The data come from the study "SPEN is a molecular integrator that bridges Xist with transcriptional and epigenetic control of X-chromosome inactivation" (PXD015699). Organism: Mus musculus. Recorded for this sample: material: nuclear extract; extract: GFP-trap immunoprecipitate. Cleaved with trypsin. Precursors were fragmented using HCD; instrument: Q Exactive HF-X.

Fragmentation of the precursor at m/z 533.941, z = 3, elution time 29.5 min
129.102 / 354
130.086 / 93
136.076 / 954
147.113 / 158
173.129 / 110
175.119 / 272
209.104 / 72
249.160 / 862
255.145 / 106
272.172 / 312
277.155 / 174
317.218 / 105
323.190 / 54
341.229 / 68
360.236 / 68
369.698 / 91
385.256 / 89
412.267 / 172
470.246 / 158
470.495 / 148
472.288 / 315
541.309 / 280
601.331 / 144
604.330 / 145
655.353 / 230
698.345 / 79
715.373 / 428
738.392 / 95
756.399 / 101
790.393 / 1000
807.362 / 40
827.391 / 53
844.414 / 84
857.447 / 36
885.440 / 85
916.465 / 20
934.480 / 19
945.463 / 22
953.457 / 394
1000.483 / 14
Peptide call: RLAAENTENESLPR [very strong]
PTMs: none | Molecular formula: C65H110N22O25 | Monoisotopic mass: 1598.8012 Da | Share of listed intensity explained: 38% | Bonds covered: 11 of 13 | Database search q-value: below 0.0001 | From protein: Death-inducer obliterator 1 (Dido1, Q8C9B9) | Location: 1560-1573 | Precursor neutral mass: 1598.801 Da
Assignments:
y1: 175.12
y2-NH3: 255.15
y2: 272.17
b3: 341.23
b7-H2O++: 369.70
y3: 385.26
b4: 412.27
y4: 472.29
b5: 541.31
y5: 601.33
b6: 655.35
y6-NH3: 698.35
y6: 715.37
b7-H2O: 738.39
b7: 756.40
y7-NH3: 827.39
y7: 844.41
a8: 857.45
b8: 885.44
y8: 945.46